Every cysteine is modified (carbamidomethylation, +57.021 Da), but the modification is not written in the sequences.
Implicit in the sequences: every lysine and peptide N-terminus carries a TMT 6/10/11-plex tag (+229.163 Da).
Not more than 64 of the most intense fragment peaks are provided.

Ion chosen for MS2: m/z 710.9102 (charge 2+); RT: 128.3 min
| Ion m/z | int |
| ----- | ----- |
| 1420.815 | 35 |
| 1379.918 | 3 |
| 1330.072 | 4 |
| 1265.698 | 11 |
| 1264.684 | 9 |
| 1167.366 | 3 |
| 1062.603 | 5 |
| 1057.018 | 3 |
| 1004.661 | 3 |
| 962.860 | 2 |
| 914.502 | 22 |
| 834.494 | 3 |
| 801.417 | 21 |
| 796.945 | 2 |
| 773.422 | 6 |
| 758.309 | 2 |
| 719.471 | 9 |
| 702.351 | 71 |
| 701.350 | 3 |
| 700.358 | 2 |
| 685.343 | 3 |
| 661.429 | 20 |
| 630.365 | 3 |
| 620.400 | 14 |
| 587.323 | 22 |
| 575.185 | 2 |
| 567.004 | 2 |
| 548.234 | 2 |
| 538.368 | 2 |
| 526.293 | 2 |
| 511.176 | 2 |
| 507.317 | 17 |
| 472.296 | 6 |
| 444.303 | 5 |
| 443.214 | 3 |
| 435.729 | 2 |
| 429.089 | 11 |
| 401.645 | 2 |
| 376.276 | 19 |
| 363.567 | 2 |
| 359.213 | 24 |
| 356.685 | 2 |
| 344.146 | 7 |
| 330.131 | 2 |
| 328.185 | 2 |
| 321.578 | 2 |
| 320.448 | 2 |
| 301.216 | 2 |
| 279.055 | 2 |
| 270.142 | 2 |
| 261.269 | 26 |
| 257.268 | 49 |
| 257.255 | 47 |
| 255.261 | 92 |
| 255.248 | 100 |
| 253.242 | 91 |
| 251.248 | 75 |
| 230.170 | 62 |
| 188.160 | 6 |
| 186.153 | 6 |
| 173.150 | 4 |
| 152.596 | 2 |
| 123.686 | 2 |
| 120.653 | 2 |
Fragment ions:
702.35	b4
230.17	whole tag
1420.82	parent
359.21	b1
914.50	b6
587.32	b3
801.42	b5
376.28	y1
507.32	y2
620.40	y3
719.47	y4
344.15	LDD internal
472.30	b2
773.42	a5
444.30	a2
1062.60	y7
834.49	y5
443.21	LDDV internal
330.13	DDV internal
328.19	DVL internal
Putative peptide: ELDDVLMK - 0.99
Theoretical neutral mass: 1419.8049 Da
Precursor error: +0.7 ppm
Share of listed intensity explained: 37%
Protein: Ketimine reductase mu-crystallin (A0A3Q2G1J1)
Residues: 206-213

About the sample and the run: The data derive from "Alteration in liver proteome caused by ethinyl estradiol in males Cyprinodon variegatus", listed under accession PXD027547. The material is from Cyprinodon variegatus. Conditions of this sample: run type: fraction series; material: liver; sex: male; TMT mix: 5 ethinyl estradiol 100 ng/L pools and 5 solvent control (DMSO) pools; time: 7 days exposure. Proteins were subjected to digestion with trypsin. Instrument for these spectra: LTQ Orbitrap Elite.